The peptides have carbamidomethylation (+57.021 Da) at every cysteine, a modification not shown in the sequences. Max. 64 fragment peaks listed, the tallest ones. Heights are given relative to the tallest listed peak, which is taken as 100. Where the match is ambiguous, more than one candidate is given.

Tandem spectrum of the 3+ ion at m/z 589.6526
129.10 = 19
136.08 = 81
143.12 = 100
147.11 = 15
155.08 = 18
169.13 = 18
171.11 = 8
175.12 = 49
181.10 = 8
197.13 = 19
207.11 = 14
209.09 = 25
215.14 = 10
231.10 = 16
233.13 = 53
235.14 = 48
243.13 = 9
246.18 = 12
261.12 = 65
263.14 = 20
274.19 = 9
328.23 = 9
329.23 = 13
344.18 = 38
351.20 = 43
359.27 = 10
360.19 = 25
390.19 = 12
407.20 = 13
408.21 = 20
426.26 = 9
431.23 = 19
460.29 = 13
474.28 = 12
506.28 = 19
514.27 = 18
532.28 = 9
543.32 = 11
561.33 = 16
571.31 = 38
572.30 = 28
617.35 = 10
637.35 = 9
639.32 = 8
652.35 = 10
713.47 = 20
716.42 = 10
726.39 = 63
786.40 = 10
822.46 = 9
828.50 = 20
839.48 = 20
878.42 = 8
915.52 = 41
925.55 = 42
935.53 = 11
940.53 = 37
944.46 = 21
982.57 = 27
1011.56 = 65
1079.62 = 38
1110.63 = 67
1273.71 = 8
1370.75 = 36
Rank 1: EPGIPYVATIHETALR (confident, 99%)
Precursor error: -0.2 ppm
Share of listed intensity explained: 34%
Cleavages seen: 9 of 15
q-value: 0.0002
Protein: Helix-turn-helix domain protein (SRIMR7_20200, A0ABY3Z312)
Location: 163-178
Protein's organism: Streptomyces rimosus
Neutral mass: 1765.936 Da
Order taken from the database: E1-I4, H11-E12, T13-L15
What each peak is: immonium Y (136.08), y1 (175.12), b2-H2O (209.09), internal-PYV (360.19), internal-GIPY (431.23), y4 (460.29), y9++ (506.28), y11++ (637.35), b6-H2O (639.32), y6 (726.39), y7-NH3 (822.46), y7 (839.48), y8 (940.53), y9 (1011.56), y10 (1110.63), y12 (1370.75)

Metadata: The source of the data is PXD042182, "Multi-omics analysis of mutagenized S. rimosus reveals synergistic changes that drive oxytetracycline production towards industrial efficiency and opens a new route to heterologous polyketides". This sample is of Streptomyces rimosus subsp. rimosus origin. Sample details: material: cells. Cleaved with trypsin. For these measurements the instrument was Q Exactive HF. The peak lists were processed by MaxQuant, which moves fragments of known charge to their 1+ m/z.